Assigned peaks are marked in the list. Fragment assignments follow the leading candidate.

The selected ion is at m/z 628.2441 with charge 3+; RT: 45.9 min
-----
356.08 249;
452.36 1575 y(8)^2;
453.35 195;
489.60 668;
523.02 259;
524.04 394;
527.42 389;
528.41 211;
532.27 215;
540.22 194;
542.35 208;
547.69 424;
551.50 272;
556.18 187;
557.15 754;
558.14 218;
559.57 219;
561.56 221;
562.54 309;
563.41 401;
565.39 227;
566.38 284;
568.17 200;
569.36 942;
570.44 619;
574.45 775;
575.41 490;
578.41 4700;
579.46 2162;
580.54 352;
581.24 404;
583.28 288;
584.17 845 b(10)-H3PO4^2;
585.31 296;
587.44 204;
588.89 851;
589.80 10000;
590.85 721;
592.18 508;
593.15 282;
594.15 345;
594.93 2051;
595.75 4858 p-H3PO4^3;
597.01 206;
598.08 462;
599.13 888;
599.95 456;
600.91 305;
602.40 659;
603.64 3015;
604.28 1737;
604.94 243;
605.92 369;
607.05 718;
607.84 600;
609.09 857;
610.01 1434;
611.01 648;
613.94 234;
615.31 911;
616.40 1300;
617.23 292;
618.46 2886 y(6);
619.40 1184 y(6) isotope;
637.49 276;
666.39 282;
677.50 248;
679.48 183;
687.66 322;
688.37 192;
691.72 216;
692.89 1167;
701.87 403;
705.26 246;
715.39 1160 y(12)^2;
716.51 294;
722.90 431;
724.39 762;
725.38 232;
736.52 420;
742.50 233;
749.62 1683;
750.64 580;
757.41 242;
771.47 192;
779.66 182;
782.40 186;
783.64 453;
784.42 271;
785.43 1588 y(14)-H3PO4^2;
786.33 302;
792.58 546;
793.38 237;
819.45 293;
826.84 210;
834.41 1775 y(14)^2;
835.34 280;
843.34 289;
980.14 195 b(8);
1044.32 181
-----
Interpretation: NTS(+79.97)AS(+79.97)DEDERLSVGSR (prob. 0.70); or NTS(+79.97)ASDEDERLSVGS(+79.97)R (prob. 0.15)

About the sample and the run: The sample is from Mus musculus. Digestion: trypsin. Acquired on LTQ Orbitrap Elite with CID. Fragment m/z values are accurate only to about 0.5.